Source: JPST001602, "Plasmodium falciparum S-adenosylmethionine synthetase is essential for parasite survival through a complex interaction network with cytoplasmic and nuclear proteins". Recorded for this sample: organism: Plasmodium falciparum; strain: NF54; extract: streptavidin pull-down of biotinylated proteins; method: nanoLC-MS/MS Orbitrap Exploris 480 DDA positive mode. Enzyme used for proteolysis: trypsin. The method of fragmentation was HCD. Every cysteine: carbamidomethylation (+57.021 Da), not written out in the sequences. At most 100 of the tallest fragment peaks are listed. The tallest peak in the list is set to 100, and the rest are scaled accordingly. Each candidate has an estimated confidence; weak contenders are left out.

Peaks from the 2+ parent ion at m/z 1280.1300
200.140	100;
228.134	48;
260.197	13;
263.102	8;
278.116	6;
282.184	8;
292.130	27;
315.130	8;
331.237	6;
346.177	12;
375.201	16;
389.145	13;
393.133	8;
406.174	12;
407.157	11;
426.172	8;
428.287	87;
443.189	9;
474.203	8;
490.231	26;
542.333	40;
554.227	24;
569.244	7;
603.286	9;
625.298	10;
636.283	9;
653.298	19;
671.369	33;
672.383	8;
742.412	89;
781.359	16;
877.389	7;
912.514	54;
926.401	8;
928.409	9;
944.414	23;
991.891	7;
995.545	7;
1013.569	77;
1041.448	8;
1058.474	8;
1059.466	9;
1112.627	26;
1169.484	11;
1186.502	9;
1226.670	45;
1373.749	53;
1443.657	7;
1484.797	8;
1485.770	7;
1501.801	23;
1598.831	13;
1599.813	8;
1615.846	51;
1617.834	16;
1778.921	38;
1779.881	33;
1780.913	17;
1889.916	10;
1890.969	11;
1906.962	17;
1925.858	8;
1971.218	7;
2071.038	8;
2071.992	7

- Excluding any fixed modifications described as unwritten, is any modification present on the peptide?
  No.

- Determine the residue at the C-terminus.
  The residue is lysine (K).

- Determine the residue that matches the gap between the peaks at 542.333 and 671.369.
  The gap amounts to 129.036; the matching residue is glutamate (E) at residue mass 129.043.

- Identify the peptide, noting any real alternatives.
  #1 NIFDYQYNQFNVTGIAENPALK	99%

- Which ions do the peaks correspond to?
  * 200.140 = a2+
* 228.134 = b2+
* 260.197 = y2+
* 263.102 = FD internal
* 278.116 = YN internal
* 292.130 = YQ internal
* 315.130 = AEN internal
* 331.237 = y3+
* 375.201 = b3+
* 406.174 = QYN internal
* 407.157 = DYQ internal
* 428.287 = y4+
* 490.231 = b4+
* 542.333 = y5+
* 554.227 = FDYQ internal
* 625.298 = a5+
* 653.298 = b5+
* 671.369 = y6+
* 742.412 = y7+
* 781.359 = b6+
* 912.514 = y9+
* 926.401 = b7-H2O+
* 944.414 = b7+
* 995.545 = y10-H2O+
* 1013.569 = y10+
* 1041.448 = b8-NH3+
* 1058.474 = b8+
* 1112.627 = y11+
* 1169.484 = b9-NH3+
* 1186.502 = b9+
* 1226.670 = y12+
* 1373.749 = y13+
* 1484.797 = y14-NH3+
* 1501.801 = y14+
* 1598.831 = y15-NH3+
* 1615.846 = y15+
* 1778.921 = y16+
* 1889.916 = y17-NH3+
* 1906.962 = y17+

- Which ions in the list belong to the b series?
  b2, b3, b4, b5, b6, b7, b8 and b9.

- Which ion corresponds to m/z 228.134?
  mz=228.134; ion=b2+; description=the first 2 residues (NI), charge 1+

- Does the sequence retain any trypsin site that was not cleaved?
  Missed cleavages: none.